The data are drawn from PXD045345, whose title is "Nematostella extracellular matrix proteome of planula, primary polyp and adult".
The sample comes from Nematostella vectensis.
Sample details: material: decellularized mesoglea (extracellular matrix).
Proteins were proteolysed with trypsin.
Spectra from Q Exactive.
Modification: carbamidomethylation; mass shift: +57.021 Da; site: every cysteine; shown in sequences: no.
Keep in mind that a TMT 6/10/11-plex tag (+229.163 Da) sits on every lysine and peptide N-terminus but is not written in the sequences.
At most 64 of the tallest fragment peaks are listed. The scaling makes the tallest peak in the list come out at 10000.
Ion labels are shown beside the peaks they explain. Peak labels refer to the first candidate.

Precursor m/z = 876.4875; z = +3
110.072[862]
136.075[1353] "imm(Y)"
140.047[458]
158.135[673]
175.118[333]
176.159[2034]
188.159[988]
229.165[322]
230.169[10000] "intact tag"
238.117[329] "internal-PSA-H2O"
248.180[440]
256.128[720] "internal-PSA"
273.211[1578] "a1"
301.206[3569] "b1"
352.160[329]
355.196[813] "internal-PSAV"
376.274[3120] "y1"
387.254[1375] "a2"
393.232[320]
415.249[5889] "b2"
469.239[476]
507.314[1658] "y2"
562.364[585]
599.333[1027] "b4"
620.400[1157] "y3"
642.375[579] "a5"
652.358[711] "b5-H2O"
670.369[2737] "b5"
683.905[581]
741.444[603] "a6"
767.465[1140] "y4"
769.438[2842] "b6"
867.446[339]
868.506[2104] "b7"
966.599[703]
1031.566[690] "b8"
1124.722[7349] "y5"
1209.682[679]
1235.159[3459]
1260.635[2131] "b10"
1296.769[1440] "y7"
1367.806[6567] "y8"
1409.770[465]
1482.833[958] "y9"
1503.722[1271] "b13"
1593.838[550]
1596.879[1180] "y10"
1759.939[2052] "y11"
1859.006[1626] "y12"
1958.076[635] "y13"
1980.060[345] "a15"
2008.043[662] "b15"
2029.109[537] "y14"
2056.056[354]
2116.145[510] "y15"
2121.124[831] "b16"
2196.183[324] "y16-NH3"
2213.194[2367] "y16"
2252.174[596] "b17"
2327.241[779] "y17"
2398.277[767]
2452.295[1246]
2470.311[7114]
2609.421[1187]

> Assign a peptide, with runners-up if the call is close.
ANPSAVVYNDAGDKFLMK (99%)